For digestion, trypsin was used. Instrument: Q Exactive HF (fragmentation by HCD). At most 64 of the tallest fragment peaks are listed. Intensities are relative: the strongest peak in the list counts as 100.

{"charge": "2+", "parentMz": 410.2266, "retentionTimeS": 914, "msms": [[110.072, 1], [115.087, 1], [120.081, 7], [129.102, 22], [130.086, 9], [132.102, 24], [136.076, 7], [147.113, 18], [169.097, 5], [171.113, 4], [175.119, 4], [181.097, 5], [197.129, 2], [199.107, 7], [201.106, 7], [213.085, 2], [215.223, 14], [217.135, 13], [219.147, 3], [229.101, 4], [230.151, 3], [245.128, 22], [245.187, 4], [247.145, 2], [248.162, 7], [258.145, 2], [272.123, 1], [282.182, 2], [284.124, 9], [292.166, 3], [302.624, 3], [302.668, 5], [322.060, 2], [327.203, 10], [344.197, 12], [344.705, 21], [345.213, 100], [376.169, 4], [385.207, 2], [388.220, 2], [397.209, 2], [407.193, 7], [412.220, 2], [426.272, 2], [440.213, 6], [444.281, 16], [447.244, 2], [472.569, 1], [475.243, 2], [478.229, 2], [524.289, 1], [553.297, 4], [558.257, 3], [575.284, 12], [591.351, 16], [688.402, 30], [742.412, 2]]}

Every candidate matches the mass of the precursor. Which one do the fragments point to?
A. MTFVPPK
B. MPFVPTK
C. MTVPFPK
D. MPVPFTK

B fits best. The matched b and y ions number 3 for A, 9 for B, 3 for C and 6 for D.

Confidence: 0.99
Fragment matches: 120.081 (Imm-F), 129.102 (y1-H2O), 130.086 (y1-NH3), 147.113 (y1), 171.113 (internal PT-CO), 181.097 (internal PT-H2O), 197.129 (internal VP), 199.107 (internal PT), 201.106 (a2), 217.135 (internal PF-CO), 219.147 (internal FV-CO), 229.101 (b2), 230.151 (y2-H2O), 245.128 (internal PF), 247.145 (internal FV), 248.162 (y2), 327.203 (y3-H2O), 344.197 (internal PFV), 344.705 (y6++), 345.213 (y3), 376.169 (b3), 426.272 (y4-H2O), 444.281 (y4), 591.351 (y5), 688.402 (y6)